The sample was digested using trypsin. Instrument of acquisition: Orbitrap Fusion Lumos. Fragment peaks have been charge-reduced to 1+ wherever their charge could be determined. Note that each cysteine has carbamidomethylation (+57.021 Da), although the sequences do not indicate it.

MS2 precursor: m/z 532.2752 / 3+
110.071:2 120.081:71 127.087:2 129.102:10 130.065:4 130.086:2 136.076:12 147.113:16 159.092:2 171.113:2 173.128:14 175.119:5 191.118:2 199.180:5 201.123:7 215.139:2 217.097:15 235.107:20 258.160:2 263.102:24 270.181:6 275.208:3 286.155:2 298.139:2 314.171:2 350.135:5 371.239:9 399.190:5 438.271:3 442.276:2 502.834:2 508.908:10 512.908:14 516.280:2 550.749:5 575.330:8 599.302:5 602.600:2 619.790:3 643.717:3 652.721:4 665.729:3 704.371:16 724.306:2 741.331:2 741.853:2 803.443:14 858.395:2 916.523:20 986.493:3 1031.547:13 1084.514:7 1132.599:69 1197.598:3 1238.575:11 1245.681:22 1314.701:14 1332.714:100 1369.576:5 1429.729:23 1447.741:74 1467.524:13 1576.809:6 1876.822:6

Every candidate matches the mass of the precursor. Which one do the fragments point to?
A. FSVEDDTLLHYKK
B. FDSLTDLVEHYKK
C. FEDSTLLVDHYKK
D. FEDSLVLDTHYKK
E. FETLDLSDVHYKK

Result: B, FDSLTDLVEHYKK. Matched b and y ions: 7 for A, 15 for B, 5 for C, 5 for D and 5 for E.

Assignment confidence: 0.99
Fragment ions:
* 1332.714 = y11
* 1447.741 = y12
* 120.081 = immonium F
* 1132.599 = y9
* 263.102 = b2
* 1429.729 = y12-H2O
* 1245.681 = y10
* 235.107 = a2
* 916.523 = y7
* 147.113 = y1
* 704.371 = y5
* 173.128 = SL-CO internal
* 1314.701 = y11-H2O
* 803.443 = y6
* 1031.547 = y8
* 136.076 = immonium Y
* 129.102 = y1-H2O
* 575.330 = y4
* 201.123 = SL internal
* 350.135 = b3
* 438.271 = y3
* 275.208 = y2
* 130.086 = y1-NH3
* 516.280 = y8^2
* 110.071 = immonium H
* 215.139 = LT internal